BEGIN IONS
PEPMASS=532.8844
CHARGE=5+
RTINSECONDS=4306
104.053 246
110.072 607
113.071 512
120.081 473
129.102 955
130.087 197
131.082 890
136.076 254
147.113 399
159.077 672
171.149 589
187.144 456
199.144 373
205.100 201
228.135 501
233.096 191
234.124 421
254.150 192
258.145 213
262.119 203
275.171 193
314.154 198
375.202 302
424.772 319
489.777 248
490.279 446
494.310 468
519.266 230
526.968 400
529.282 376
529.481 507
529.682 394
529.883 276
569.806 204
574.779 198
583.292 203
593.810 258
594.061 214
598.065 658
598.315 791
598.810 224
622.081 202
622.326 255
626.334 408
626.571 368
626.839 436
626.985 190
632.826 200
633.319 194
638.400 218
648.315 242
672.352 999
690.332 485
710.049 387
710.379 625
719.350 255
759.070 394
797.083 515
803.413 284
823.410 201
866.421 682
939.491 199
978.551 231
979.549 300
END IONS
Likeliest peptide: GTINFLHADC(+57.02)DKFRHPLLHIQK, probability 0.90
Modified residues: carbamidomethylation on C10 | Monoisotopic mass: 2659.3805 Da | Intensity explained: 43% | Backbone bonds with an ion: 10 of 21 | Protein: Endoplasmic reticulum resident protein 44 (Erp44, Q9D1Q6)
Ions assigned: imm. H = 110.072 | imm. F = 120.081 | y1-H2O = 129.102 | y1-NH3 = 130.087 | a2 = 131.082 | y1 = 147.113 | b2 = 159.077 | b3-H2O = 254.150 | y2-NH3 = 258.145 | y2 = 275.171 | int(INF) = 375.202 | y7++ = 424.772 | prec-H2O^5 = 529.282 | prec-NH3^5 = 529.481 | prec-NH3^5 isotope = 529.682 | prec-NH3^5 2nd isotope = 529.883 | y5 = 638.400 | y16+++ = 672.352 | y17+++ = 710.049 | y17+++ isotope = 710.379 | y18+++ = 759.070 | y19+++ = 797.083 | y15++ = 939.491

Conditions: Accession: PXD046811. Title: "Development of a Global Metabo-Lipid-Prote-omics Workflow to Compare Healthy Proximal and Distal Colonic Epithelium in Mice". Source species: Mus musculus. Experimental condition: genotype: wild type; health: healthy. Peptides were produced with trypsin as the protease. Setup: Q Exactive HF-X, HCD.